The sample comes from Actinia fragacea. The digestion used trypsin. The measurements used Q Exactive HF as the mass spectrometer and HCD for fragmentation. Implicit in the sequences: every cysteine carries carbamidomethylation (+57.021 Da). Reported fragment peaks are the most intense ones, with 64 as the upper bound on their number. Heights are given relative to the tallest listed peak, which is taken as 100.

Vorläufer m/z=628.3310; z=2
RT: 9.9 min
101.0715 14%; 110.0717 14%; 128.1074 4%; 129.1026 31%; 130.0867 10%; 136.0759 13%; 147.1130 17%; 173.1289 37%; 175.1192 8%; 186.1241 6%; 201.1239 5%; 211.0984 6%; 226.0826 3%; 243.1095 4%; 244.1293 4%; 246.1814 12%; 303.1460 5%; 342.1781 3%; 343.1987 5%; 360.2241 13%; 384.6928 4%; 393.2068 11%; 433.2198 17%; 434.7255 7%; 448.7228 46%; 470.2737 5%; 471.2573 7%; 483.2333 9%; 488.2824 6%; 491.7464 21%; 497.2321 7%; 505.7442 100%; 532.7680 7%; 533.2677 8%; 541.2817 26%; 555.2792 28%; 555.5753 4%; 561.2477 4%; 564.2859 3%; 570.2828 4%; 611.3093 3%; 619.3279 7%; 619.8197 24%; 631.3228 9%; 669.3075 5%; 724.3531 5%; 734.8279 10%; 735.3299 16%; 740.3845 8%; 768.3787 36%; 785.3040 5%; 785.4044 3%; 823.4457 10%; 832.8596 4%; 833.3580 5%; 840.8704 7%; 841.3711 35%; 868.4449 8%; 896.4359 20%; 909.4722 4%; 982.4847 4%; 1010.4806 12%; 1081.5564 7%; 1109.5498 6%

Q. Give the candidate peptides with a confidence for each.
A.
1. [Acetyl]-AYRPTHQNVK - 99%

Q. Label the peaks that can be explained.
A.
mz,ion
147.1130,y1
246.1814,y2
360.2241,y3
488.2824,y4
823.4457,y7
433.2198,b3
631.3228,b5
768.3787,b6
384.6928,b6++
896.4359,b7
448.7228,b7++
1010.4806,b8
505.7442,b8++
1109.5498,b9
555.2792,b9++
129.1026,y1-H2O
130.0867,y1-NH3
343.1987,y3-NH3
470.2737,y4-H2O
471.2573,y4-NH3
497.2321,b8-NH3++
740.3845,a6
868.4449,a7
982.4847,a8
1081.5564,a9
619.3279,prec-H2O++
619.8197,prec-NH3++
243.1095,int(QN)
342.1781,int(QNV)
101.0715,immonium Q
110.0717,immonium H
136.0759,immonium Y

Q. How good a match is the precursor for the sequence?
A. The m/z should be 628.3307 in theory, so the error is +0.4 ppm.

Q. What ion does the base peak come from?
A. The ion b8++ gives the peak at m/z 505.7442; it corresponds to the first 8 residues (AYRPTHQN), charge 2+.

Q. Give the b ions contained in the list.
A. b3, b5, b6, b7, b8 and b9.

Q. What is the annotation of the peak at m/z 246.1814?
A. m/z 246.1814 represents y2, namely the last 2 residues (VK), charge 1+.